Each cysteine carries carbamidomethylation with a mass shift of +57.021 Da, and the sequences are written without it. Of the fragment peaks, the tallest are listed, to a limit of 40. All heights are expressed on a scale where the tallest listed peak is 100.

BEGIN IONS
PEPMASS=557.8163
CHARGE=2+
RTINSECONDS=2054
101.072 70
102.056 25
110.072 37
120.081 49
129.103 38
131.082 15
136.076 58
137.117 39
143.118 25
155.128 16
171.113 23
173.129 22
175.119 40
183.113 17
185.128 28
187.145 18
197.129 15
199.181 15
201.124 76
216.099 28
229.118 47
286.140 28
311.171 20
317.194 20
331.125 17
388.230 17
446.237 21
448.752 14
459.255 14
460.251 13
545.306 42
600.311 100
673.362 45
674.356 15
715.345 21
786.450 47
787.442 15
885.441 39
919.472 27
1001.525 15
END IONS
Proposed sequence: LSQLQVEAAR (99%)
Modified residues: none
Elemental formula: C47H83N15O16
Theoretical neutral mass: 1113.6142 Da
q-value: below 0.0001
Measured neutral mass: 1113.618 Da
Assignments:
mz,ion
201.12,b2
101.07,imm(Q)
786.45,y7
673.36,y6
545.31,y5
175.12,y1
102.06,imm(E)
173.13,a2
446.24,y4
317.19,y3
311.17,b3-18
183.11,b2-18
448.75,y8-18(2+)

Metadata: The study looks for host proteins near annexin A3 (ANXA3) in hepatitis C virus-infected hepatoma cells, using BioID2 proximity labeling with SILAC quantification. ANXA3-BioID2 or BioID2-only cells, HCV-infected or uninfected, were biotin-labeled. SILAC-labeled Huh7.5 cells, biotin labeling, streptavidin pull-down of mixed light/heavy lysates, SDS-PAGE and in-gel trypsin digestion; nanoAcquity C18 60 min gradient, Q Exactive DDA top15 HCD. Sample conditions: organism: Homo sapiens; hepatitis C virus; strain: Huh7.5; material: cell lysate streptavidin pull-down; extract: biotinylated proteins, streptavidin enrichment, in-gel trypsin digest. Protease used: trypsin. Recorded with HCD fragmentation (instrument: Q Exactive).